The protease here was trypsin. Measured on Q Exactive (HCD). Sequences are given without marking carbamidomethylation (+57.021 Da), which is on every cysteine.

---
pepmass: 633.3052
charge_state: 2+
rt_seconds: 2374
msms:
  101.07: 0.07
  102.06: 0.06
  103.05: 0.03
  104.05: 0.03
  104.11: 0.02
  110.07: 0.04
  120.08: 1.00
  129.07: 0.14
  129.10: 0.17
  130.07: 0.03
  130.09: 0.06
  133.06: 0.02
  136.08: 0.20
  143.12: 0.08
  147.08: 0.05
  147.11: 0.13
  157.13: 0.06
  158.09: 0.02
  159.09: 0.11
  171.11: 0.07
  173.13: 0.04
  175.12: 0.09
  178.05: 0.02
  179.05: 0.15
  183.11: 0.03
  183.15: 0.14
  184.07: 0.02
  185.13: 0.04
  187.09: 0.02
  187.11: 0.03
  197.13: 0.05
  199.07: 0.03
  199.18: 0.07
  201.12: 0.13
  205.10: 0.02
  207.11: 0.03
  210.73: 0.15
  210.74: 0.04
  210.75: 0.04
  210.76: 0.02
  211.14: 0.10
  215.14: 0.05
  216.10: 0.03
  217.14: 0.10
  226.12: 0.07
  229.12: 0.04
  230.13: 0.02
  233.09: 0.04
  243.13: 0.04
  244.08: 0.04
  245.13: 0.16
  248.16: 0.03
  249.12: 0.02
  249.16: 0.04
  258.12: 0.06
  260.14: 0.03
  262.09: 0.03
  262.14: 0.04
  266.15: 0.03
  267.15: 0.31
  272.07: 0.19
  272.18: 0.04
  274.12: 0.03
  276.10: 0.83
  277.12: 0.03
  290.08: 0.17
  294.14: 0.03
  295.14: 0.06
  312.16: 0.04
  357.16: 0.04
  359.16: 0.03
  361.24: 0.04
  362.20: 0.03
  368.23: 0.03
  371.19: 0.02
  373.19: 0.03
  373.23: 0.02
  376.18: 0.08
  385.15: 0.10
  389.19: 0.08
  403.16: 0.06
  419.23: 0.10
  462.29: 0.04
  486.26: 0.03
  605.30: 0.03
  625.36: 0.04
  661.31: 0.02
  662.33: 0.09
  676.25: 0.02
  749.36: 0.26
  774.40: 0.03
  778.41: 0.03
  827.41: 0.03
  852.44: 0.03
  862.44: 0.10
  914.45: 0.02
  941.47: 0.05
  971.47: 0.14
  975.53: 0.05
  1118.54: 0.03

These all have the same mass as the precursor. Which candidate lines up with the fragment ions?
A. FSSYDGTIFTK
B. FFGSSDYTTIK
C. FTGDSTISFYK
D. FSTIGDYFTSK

B fits best.

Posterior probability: 99%
Peak assignments:
* 147.11 = y1+
* 361.24 = y3+
* 462.29 = y4+
* 625.36 = y5+
* 827.41 = y7+
* 914.45 = y8+
* 971.47 = y9+
* 1118.54 = y10+
* 295.14 = b2+
* 129.10 = y1-H2O+
* 130.09 = y1-NH3+
* 267.15 = a2+
* 120.08 = F immonium
* 136.08 = Y immonium